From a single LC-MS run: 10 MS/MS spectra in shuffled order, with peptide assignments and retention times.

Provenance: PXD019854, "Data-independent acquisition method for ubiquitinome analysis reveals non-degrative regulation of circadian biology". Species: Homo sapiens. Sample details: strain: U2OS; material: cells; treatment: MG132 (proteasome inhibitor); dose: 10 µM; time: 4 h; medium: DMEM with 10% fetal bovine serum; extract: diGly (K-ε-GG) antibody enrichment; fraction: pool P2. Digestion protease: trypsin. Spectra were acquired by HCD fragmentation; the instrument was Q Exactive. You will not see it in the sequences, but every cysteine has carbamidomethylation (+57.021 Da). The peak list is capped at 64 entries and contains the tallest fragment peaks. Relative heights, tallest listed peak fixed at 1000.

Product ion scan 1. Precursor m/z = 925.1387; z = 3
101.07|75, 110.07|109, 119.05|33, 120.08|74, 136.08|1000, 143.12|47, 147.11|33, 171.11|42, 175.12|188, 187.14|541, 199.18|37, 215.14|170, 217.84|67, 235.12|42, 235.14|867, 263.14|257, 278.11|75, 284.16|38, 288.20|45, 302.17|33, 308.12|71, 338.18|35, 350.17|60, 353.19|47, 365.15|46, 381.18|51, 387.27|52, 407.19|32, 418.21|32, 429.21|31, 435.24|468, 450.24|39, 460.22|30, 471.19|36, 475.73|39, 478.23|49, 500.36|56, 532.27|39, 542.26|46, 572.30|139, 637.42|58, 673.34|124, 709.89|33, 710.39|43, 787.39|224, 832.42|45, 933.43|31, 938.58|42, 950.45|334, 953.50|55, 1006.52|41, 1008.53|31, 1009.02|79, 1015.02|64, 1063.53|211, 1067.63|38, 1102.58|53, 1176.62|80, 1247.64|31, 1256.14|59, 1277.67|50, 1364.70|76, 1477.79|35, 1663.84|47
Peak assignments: 101.07 Q immonium, 110.07 H immonium, 136.08 Y immonium, 143.12 int. GL-CO, 171.11 int. GL, 175.12 y_1, 187.14 int. TL-CO, 215.14 int. TL, 235.12 int. HP, 235.14 a_2, 263.14 b_2, 278.11 int. YN, 284.16 int. LST-H2O, 302.17 int. LST, 308.12 int. SGY, 338.18 y_2, 350.17 b_3, 365.15 int. SGYG, 407.19 b_4, 418.21 y_3-NH3, 429.21 int. K(+114.04)GE, 435.24 y_3, 475.73 y_7++, 532.27 y_8++, 572.30 y_4, 673.34 y_5, 787.39 y_6, 832.42 y_14++, 933.43 y_7-NH3, 950.45 y_7, 953.50 y_15++, 1008.53 y_16-H2O++, 1009.02 y_16-NH3++, 1063.53 y_8, 1102.58 y_18++, 1176.62 y_9, 1247.64 y_21-NH3++, 1256.14 y_21++, 1277.67 y_10, 1364.70 y_11, 1477.79 y_12, 1663.84 y_14
Candidates:
* YVSGYGLQK(+114.04)GELSTLLYNTHPYR, probability 0.99
tR = 77.6 min

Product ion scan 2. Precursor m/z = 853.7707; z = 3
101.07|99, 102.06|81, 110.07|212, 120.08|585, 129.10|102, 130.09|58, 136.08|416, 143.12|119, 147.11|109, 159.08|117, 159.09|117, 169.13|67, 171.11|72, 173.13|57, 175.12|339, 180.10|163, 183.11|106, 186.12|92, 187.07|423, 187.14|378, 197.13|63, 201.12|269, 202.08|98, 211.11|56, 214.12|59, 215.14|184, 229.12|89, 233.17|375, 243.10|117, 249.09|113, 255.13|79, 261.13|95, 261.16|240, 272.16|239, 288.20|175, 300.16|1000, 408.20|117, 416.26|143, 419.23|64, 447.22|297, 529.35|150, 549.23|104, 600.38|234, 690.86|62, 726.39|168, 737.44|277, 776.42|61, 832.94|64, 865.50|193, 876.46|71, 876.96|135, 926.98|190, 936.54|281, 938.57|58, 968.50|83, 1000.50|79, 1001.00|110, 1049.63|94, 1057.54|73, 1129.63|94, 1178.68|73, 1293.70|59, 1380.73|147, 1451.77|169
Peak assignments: 101.07 Q immonium, 102.06 E immonium, 110.07 H immonium, 120.08 F immonium, 143.12 int. VA-CO, 159.08 a_2, 171.11 int. VA, 175.12 y_1, 186.12 int. NV-CO, 187.07 b_2, 202.08 int. SN, 214.12 int. NV, 233.17 int. IF-CO, 249.09 int. M(+15.99)T, 261.13 int. IM(+15.99), 261.16 int. IF, 272.16 a_3, 288.20 y_2, 300.16 b_3, 408.20 int. FIM(+15.99), 416.26 y_3, 419.23 a_4, 447.22 b_4, 529.35 y_4, 600.38 y_5, 690.86 y_12++, 726.39 y_13++, 737.44 y_6, 832.94 y_15++, 865.50 y_7, 876.46 y_16++, 876.96 y_16++ M+1, 926.98 y_17++, 936.54 y_8, 968.50 y_18-CH4SO++, 1000.50 y_18++, 1001.00 y_18++ M+1, 1049.63 y_9, 1178.68 y_10, 1293.70 y_11, 1380.73 y_12, 1451.77 y_13
Candidates:
* DAIFIM(+15.99)TSNVASDEIAQHALQLR, probability 0.99
tR = 85.9 min

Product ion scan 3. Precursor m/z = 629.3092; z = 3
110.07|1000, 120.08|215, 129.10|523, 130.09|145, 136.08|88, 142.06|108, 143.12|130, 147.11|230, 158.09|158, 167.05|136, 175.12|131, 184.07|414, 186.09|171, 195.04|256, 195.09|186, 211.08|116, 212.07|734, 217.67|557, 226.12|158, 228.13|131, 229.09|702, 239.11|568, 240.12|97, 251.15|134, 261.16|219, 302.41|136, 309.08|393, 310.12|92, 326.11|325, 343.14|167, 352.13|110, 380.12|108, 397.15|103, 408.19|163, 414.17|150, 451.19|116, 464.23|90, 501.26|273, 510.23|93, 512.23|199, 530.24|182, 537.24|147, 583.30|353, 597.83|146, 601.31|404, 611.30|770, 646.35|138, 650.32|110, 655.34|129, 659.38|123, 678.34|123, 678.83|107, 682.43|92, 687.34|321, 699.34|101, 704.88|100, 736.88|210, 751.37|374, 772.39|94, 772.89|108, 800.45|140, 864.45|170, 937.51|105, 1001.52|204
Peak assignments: 110.07 H immonium, 129.10 y_1-H2O, 130.09 y_1-NH3, 147.11 y_1, 158.09 int. NA-CO, 186.09 int. NA, 211.08 b_2-H2O, 212.07 b_2-NH3, 229.09 b_2, 251.15 int. IH, 261.16 y_2, 326.11 b_3-NH3, 343.14 b_3, 397.15 b_4-NH3, 408.19 y_3, 414.17 b_4, 501.26 y_8++, 537.24 y_4, 650.32 y_5, 655.34 y_12-CH4SO++, 678.34 y_12-H2O++, 678.83 y_12-NH3++, 687.34 y_12++, 704.88 y_13-CH4SO++, 736.88 y_13++, 751.37 y_6, 772.39 y_14++, 772.89 y_14++ M+1, 800.45 y_7-CH4SO, 864.45 y_7, 937.51 y_8-CH4SO, 1001.52 y_8
Candidates:
* NNNAVDSGIHLTIEM(+15.99)NK, probability 0.99
tR = 58.0 min

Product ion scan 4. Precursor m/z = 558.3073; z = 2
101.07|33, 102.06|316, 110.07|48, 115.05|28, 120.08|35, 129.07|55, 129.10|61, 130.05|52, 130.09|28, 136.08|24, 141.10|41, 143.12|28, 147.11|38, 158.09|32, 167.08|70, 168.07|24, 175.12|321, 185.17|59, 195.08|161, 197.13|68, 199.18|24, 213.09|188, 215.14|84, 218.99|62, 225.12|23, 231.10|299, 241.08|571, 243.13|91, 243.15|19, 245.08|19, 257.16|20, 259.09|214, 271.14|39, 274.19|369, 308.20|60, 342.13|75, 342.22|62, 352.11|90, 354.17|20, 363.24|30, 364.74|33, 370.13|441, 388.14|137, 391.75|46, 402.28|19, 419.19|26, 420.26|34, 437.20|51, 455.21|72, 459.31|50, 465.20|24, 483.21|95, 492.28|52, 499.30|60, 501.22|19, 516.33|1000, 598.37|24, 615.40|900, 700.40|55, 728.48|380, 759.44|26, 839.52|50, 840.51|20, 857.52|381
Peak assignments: 102.06 a_1, 158.09 y_1-NH3, 175.12 y_1, 215.14 int. EL-CO, 225.12 int. EL-H2O, 231.10 a_2, 241.08 b_2-H2O, 243.13 int. EL, 257.16 y_2-NH3, 259.09 b_2, 274.19 y_2, 308.20 y_4++, 342.22 int. VK(+114.04), 364.74 y_5++, 370.13 b_3-H2O, 388.14 b_3, 420.26 y_6-H2O++, 483.21 b_4-H2O, 499.30 y_3-NH3, 501.22 b_4, 516.33 y_3, 598.37 y_4-NH3, 615.40 y_4, 728.48 y_5, 839.52 y_6-H2O, 857.52 y_6
Candidates:
* EEELVK(+114.04)VR, probability 0.99
tR = 29.0 min

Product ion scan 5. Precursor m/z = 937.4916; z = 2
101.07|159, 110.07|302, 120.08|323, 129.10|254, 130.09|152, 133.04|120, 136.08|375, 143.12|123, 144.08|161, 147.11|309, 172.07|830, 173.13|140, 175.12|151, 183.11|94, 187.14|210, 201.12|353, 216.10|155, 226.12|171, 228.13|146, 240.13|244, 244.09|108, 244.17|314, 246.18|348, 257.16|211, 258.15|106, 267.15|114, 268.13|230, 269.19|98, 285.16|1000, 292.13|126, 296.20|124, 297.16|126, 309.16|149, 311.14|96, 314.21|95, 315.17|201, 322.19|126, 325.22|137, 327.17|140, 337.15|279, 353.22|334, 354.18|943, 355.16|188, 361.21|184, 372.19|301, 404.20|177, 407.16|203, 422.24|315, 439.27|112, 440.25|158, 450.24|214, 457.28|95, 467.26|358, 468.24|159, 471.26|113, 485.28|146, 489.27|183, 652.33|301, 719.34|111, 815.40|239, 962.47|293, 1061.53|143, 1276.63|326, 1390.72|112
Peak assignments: 101.07 Q immonium, 120.08 F immonium, 129.10 y_1-H2O, 130.09 y_1-NH3, 136.08 Y immonium, 144.08 a_2, 147.11 y_1, 172.07 b_2, 173.13 int. LS-CO, 183.11 int. LS-H2O, 201.12 int. LS, 216.10 int. SQ, 228.13 int. QV, 240.13 int. GLS-H2O, 244.09 int. QD, 246.18 y_2, 257.16 a_3, 258.15 int. GLS, 267.15 b_3-H2O, 268.13 b_3-NH3, 285.16 b_3, 292.13 int. YQ, 296.20 int. LSL-H2O, 297.16 int. SQV-H2O, 311.14 int. FY, 314.21 int. LSL, 315.17 int. SQV, 354.18 b_4-H2O, 355.16 b_4-NH3, 361.21 y_3, 372.19 b_4, 407.16 int. YQD, 457.28 a_5, 467.26 b_5-H2O, 468.24 b_5-NH3, 471.26 y_4-H2O, 485.28 b_5, 489.27 y_4, 652.33 y_5, 815.40 y_6, 962.47 y_7, 1061.53 y_8, 1276.63 y_10
Candidates:
* NGLSLISQVFYYQDVK, probability 0.99
tR = 93.7 min

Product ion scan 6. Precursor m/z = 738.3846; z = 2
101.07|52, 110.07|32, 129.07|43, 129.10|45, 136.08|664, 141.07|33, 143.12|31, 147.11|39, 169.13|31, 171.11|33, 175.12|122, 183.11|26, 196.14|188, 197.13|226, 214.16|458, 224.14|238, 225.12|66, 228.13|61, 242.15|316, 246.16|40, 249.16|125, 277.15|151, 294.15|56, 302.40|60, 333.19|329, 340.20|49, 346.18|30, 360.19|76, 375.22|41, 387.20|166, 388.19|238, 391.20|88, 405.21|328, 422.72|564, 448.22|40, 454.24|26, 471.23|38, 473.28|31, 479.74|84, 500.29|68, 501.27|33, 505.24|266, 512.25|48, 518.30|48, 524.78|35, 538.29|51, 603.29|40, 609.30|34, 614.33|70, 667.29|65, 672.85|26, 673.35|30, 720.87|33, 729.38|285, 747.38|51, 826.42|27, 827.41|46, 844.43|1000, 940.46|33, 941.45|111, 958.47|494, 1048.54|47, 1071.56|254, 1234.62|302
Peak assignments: 101.07 a_1, 136.08 Y immonium, 175.12 y_1, 214.16 a_2, 224.14 b_2-H2O, 225.12 b_2-NH3, 228.13 int. LN, 242.15 b_2, 246.16 y_2, 249.16 int. LY-CO, 277.15 int. LY, 333.19 y_3, 340.20 int. PK(+114.04), 387.20 b_3-H2O, 388.19 b_3-NH3, 391.20 int. YLN, 405.21 b_3, 422.72 y_7++, 448.22 y_4, 454.24 int. NPK(+114.04), 471.23 y_8-NH3++, 479.74 y_8++, 500.29 b_4-H2O, 501.27 b_4-NH3, 505.24 y_5, 512.25 int. PK(+114.04)GD, 518.30 b_4, 609.30 y_10-NH3++, 614.33 b_5-H2O, 747.38 y_6, 826.42 y_7-H2O, 827.41 y_7-NH3, 844.43 y_7, 940.46 y_8-H2O, 941.45 y_8-NH3, 958.47 y_8, 1071.56 y_9, 1234.62 y_10
Candidates:
* QLYLNPK(+114.04)GDSAR, probability 0.99
tR = 36.8 min

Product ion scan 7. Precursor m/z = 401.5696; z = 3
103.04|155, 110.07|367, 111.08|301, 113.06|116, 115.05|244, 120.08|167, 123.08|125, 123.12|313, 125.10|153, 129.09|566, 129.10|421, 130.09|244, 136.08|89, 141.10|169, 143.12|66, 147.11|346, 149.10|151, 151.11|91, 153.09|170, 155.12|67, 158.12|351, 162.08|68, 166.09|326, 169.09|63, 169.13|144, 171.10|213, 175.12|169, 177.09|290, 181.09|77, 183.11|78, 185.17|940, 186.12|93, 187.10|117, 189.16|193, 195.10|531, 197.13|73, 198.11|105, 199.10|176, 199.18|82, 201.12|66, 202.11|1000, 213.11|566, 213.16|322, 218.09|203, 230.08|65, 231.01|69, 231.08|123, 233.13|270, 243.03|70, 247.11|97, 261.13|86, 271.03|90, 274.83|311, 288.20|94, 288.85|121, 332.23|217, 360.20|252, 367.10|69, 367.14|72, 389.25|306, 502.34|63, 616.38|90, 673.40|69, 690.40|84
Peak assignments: 129.10 y_1-H2O, 130.09 y_1-NH3, 147.11 y_1, 185.17 a_2, 213.16 b_2, 360.20 b_3, 389.25 y_2, 502.34 y_3, 616.38 y_4
Candidates:
* LVM(+15.99)LNNLK(+114.04)K, probability 0.99
tR = 40.8 min

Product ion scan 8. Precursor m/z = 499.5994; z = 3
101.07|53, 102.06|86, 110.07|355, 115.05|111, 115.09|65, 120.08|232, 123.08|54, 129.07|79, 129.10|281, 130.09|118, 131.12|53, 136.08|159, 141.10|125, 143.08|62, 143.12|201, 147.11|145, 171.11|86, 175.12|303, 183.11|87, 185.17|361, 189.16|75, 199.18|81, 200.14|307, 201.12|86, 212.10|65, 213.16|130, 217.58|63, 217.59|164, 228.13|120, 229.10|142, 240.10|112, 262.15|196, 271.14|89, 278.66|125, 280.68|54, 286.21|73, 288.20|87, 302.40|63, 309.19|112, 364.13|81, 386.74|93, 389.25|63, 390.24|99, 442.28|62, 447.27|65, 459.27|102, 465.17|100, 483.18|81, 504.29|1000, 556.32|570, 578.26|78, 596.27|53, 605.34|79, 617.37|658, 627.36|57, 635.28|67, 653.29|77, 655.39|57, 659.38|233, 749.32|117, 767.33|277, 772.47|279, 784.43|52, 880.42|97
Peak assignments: 102.06 a_1, 110.07 H immonium, 175.12 y_1, 262.15 y_2, 309.19 y_4++, 364.13 b_3-H2O, 465.17 b_4-H2O, 483.18 b_4, 504.29 y_3, 578.26 b_5-H2O, 596.27 b_5, 617.37 y_4, 635.28 b_6-H2O, 653.29 b_6, 749.32 b_7-H2O, 767.33 b_7, 880.42 b_8
Candidates:
* EDHTLGNIIK(+114.04)SR, probability 0.99
tR = 38.4 min

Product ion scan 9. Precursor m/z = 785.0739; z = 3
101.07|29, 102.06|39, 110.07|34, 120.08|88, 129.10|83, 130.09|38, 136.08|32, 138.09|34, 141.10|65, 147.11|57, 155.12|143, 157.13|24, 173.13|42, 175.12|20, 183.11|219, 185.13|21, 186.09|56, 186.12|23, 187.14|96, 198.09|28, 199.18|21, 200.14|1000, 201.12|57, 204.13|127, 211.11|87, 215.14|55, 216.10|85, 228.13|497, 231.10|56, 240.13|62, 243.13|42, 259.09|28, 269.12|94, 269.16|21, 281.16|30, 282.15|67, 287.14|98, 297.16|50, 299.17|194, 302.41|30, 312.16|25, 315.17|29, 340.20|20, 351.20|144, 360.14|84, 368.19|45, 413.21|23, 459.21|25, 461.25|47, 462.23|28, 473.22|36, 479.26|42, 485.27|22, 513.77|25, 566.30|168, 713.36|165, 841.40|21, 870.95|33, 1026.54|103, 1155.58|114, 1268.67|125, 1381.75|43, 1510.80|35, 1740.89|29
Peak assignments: 101.07 Q immonium, 102.06 E immonium, 120.08 F immonium, 129.10 y_1-H2O, 130.09 y_1-NH3, 147.11 y_1, 157.13 int. LA-CO, 173.13 int. TV-CO, 183.11 int. TV-H2O, 185.13 int. LA, 186.09 int. AN, 186.12 y_2-H2O, 198.09 int. NT-H2O, 200.14 a_2, 201.12 int. TV, 204.13 y_2, 211.11 b_2-NH3, 215.14 int. EI-CO, 216.10 int. NT, 228.13 b_2, 231.10 int. TE, 240.13 y_4++, 243.13 int. EI, 259.09 int. EE, 269.12 int. ANT-H2O, 281.16 b_3-H2O, 282.15 b_3-NH3, 287.14 int. ANT, 297.16 int. NTV-H2O, 299.17 b_3, 315.17 int. NTV, 351.20 y_3, 360.14 int. TEE, 459.21 int. VTEE, 461.25 y_4-H2O, 462.23 y_4-NH3, 473.22 int. TEEI, 479.26 y_4, 485.27 int. LEK(+114.04), 513.77 y_8++, 566.30 y_5, 713.36 y_6, 870.95 y_14++, 1026.54 y_8, 1155.58 y_9, 1268.67 y_10, 1381.75 y_11, 1510.80 y_12, 1740.89 y_14
Candidates:
* NLANTVTEEILEK(+114.04)AFSQFGK, probability 0.99
tR = 104.2 min

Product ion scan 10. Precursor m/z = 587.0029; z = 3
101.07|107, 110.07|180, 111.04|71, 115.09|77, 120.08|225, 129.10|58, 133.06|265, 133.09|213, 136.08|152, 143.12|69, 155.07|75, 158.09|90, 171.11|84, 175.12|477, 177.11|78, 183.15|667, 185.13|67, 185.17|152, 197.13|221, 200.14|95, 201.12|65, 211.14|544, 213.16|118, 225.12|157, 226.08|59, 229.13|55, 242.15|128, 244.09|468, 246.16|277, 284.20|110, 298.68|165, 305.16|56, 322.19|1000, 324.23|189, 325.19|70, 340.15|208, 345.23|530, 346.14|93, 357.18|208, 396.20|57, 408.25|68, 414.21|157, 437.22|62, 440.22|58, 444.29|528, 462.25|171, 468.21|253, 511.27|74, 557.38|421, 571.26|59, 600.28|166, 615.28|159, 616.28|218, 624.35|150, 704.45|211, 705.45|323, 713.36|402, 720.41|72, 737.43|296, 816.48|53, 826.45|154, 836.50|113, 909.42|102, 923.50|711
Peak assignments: 120.08 F immonium, 136.08 Y immonium, 158.09 y_1-NH3, 175.12 y_1, 305.16 y_2-NH3, 322.19 y_2, 324.23 int. PLL, 325.19 int. NPL, 396.20 b_3-H2O, 414.21 b_3, 437.22 y_3, 462.25 y_7++, 511.27 b_4, 600.28 y_4, 624.35 b_5, 713.36 y_5, 720.41 b_6-NH3, 737.43 b_6, 826.45 y_6, 836.50 b_7, 923.50 y_7
Candidates:
* GK(+114.04)NPLLVPLLYDFR, probability 0.99
tR = 92.5 min